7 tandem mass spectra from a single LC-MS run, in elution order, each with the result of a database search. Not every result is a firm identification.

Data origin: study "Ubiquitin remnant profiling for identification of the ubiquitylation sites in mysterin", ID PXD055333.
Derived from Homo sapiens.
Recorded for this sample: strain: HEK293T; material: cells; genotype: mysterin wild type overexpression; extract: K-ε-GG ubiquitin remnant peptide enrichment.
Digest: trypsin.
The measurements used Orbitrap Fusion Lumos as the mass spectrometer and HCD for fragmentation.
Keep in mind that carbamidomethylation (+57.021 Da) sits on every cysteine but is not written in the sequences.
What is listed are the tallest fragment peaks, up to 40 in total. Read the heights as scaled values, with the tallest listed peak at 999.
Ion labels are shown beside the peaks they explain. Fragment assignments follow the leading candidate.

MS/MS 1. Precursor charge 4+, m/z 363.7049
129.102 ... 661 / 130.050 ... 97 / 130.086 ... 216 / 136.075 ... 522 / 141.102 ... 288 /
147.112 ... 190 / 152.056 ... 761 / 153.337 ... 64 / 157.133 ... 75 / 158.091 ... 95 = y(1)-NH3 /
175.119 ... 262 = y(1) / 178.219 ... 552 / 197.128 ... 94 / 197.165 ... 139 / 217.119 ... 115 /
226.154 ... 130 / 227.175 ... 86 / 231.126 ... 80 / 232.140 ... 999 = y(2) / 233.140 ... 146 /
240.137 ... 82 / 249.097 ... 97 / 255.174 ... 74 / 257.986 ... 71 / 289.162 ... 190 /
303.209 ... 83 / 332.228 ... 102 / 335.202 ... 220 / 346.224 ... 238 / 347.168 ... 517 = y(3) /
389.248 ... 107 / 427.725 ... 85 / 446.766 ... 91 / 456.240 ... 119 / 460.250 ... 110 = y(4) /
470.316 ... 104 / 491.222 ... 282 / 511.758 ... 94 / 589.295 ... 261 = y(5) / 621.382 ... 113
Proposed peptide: KLLEHK[GG]EIDGR
Confidence in the match: medium
Next best: K[GG]LLEHKEIDGR [very low]
Same sequence; the site is what is uncertain.

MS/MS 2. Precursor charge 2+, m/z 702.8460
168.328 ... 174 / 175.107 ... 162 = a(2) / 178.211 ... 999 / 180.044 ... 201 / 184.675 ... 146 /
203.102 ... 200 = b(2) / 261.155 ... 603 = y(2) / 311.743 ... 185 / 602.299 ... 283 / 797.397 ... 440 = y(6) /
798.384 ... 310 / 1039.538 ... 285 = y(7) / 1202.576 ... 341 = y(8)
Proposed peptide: TTYK[GG]YEMINK
Confidence in the match: fairly high
Next best: none

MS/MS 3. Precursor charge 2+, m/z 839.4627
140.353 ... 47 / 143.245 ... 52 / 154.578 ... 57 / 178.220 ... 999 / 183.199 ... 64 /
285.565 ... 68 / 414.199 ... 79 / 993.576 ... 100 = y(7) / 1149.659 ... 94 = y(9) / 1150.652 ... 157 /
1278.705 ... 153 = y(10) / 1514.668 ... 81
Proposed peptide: LTNAEGVEFKLSK[GG]K
Confidence in the match: very low
Next best: LTNAEGVEFK[GG]LSKK [very low]
Same sequence; the site is what is uncertain.

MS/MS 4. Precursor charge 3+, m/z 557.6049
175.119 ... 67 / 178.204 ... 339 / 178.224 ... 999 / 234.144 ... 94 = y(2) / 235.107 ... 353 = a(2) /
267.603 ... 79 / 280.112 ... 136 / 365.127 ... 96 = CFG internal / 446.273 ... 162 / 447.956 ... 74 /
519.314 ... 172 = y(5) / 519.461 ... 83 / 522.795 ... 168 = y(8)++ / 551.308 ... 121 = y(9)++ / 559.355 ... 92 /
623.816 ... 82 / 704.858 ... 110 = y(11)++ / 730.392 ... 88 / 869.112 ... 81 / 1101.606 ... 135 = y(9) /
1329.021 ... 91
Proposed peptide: DFCFGPWK[GG]LTASK
Confidence in the match: fairly high
Next best: none

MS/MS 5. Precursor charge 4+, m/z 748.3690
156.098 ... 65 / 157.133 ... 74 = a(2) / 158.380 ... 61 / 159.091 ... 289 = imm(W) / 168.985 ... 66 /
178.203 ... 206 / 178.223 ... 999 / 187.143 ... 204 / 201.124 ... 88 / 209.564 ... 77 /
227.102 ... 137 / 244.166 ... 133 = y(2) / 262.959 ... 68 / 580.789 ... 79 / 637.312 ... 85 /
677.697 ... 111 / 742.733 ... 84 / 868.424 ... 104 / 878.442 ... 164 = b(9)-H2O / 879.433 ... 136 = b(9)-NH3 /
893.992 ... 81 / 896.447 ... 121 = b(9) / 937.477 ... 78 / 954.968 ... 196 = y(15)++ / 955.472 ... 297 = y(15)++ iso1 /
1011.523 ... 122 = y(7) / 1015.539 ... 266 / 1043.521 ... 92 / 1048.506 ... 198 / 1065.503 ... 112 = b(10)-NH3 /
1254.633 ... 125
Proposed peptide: ALGTPNNEVWPEVESLQDYK[GG]NTFPK
Confidence in the match: low
Next best: none

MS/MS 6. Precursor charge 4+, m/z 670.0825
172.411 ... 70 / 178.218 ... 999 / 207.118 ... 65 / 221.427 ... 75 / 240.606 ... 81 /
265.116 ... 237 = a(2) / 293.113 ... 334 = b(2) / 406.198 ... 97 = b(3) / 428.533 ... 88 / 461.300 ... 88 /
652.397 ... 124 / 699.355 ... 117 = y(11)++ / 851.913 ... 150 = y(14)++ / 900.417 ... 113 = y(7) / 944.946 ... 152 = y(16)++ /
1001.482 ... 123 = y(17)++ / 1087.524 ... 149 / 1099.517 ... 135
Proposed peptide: YEIVGNLGEGTFGK[GG]VVECLDHAR
Confidence in the match: fairly high
Next best: none

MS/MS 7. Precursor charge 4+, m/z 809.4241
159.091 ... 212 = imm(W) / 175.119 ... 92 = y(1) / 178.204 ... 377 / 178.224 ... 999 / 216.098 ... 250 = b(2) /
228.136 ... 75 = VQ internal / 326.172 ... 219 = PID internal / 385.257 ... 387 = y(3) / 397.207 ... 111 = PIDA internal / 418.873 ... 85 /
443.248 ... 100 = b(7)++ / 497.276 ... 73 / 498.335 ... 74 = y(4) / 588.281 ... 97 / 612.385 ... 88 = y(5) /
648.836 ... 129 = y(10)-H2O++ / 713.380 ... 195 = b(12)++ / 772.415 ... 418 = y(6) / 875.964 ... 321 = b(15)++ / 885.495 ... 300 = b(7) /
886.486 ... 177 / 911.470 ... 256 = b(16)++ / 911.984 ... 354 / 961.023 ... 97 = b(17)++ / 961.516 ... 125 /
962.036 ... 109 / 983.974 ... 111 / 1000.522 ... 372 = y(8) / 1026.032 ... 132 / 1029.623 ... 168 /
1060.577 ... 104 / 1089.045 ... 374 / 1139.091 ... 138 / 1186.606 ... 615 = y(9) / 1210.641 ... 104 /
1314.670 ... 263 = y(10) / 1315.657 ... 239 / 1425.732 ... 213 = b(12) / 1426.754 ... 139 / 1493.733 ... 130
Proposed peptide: SQIK[GG]EGKPSWGLPIDAVQWDICNLPLR
Confidence in the match: low
Next best: SQIKEGK[GG]PSWGLPIDAVQWDICNLPLR [low]
Same sequence; the site is what is uncertain.